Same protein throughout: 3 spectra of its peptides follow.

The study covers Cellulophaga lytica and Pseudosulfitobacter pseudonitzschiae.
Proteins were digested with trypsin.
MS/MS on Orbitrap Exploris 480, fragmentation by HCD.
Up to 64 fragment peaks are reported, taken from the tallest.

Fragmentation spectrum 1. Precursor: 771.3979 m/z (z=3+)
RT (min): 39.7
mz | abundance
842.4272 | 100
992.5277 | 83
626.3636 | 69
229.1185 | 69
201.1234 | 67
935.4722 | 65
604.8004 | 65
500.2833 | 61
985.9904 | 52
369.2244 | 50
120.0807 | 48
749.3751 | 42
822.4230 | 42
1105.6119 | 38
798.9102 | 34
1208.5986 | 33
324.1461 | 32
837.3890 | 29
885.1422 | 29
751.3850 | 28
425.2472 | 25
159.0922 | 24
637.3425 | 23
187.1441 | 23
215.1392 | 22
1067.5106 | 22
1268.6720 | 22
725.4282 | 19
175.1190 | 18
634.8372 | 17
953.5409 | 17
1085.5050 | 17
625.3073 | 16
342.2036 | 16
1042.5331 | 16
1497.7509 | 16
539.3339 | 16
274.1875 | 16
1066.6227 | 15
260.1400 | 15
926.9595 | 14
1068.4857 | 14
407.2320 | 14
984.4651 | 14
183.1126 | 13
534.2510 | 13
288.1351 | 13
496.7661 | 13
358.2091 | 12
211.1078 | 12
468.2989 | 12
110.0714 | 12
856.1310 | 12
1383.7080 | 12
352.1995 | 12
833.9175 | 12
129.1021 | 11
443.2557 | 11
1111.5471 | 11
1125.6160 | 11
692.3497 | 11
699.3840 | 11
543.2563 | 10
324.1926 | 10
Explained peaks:
  110.07 imm(H)
  159.09 imm(W)
  175.12 y1
  187.14 IT-CO internal
  201.12 a2
  211.11 b2-H2O
  215.14 IT internal
  229.12 b2
  260.14 TW-CO internal
  274.19 y2
  288.14 TW internal
  324.19 b3-H2O
  342.20 b3
  496.77 y9^2+
  500.28 y4
  634.84 y11^2+
  637.34 y5
  692.35 y12^2+
  749.38 y13^2+
  751.39 y6
  798.91 y14^2+
  822.42 y7
  833.92 y15-NH3^2+
  842.43 y15^2+
  926.96 y16-NH3^2+
  935.47 y16^2+
  985.99 y17^2+
  992.53 y9
  1042.53 y18^2+
  1105.61 y10
  1268.67 y11
  1383.71 y12
  1497.75 y13
Peptide candidates:
1. EVITWSVNDYLGLANHPEVR	very strong, 99%

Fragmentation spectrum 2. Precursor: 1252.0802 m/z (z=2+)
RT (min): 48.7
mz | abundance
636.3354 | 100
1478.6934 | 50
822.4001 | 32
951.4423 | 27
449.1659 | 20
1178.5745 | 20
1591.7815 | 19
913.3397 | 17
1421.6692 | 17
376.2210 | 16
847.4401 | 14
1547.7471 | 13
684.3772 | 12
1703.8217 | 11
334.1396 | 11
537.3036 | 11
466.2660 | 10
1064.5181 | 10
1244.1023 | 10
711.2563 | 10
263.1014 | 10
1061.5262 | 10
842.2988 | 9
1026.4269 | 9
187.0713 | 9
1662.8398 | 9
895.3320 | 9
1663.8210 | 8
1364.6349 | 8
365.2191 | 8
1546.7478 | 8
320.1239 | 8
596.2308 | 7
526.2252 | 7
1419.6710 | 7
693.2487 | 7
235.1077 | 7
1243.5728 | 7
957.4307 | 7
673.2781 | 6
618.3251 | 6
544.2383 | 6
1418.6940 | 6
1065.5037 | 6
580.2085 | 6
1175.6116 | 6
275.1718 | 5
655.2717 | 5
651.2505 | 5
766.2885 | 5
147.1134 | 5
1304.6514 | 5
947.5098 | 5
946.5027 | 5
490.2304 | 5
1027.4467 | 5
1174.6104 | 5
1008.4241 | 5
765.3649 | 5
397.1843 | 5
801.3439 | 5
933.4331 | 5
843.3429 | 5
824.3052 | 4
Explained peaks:
  147.11 y1
  365.22 y3
  397.18 b6-H2O
  466.27 y4
  526.23 b7-H2O
  537.30 y5
  544.24 b7
  655.27 b8-H2O
  673.28 b8
  684.38 y6
  765.36 y13-NH3^2+
  801.34 b9
  847.44 y7
  946.50 y8
  947.51 y8 isotope
  957.43 b11
  1061.53 y9
  1064.52 y19-H2O^2+
  1174.61 y10
  1175.61 y10 isotope
  1243.57 prec-NH3^2+
  1418.69 y12
  1546.75 y13
  1547.75 y13 isotope
Peptide candidates:
1. TGAGAGEEQGVQDEIDVYFATFAK	strong, 90%

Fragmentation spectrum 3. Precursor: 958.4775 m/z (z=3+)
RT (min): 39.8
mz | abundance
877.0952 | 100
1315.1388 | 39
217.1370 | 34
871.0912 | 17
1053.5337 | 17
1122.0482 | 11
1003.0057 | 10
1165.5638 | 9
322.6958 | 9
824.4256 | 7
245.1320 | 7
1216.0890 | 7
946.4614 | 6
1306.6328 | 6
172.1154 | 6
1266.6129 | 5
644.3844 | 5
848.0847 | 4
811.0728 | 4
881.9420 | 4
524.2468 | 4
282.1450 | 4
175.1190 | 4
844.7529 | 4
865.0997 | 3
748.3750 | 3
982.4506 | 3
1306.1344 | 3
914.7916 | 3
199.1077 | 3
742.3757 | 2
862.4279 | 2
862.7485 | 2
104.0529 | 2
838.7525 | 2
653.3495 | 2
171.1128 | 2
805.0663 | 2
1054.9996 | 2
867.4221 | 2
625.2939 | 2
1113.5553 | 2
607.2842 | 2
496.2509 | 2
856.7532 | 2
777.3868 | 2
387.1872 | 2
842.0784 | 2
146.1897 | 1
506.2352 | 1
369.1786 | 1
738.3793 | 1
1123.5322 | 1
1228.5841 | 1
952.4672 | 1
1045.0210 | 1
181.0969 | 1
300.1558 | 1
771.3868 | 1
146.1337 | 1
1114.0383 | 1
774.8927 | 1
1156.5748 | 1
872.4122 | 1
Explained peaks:
  104.05 imm(M)
  171.11 PT-CO internal
  175.12 y1
  181.10 PT-H2O internal
  199.11 PT internal
  217.14 a2
  245.13 b2
  282.15 PTT-H2O internal
  300.16 PTT internal
  322.70 y5^2+
  387.19 PTTS internal
  524.25 PTTSH internal
  625.29 PTTSHT internal
  644.38 y5
  653.35 y11^2+
  774.89 y13^2+
  824.43 y14^2+
  844.75 y22^3+
  877.10 y23^3+
  881.94 y15^2+
  914.79 y24^3+
  946.46 y16^2+
  952.47 prec-H2O^3+
  1003.01 y17^2+
  1045.02 y18-NH3^2+
  1053.53 y18^2+
  1113.56 y19-NH3^2+
  1122.05 y19^2+
  1156.57 y20-H2O^2+
  1165.56 y20^2+
  1216.09 y21^2+
  1266.61 y22^2+
  1306.13 y23-H2O^2+
  1306.63 y23-NH3^2+
  1315.14 y23^2+
Peptide candidates:
1. MIPTTSHTLEDVNETLNAFDAIRER	very strong, 99%

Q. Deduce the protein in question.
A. 8-amino-7-oxononanoate synthase (Celly_2722, F0RAH6, Cellulophaga lytica).

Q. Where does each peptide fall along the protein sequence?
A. EVITWSVNDYLGLANHPEVR (45-64), TGAGAGEEQGVQDEIDVYFATFAK (227-250), MIPTTSHTLEDVNETLNAFDAIRER (376-400).

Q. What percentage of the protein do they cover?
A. Covered residues: 69/419 (16%).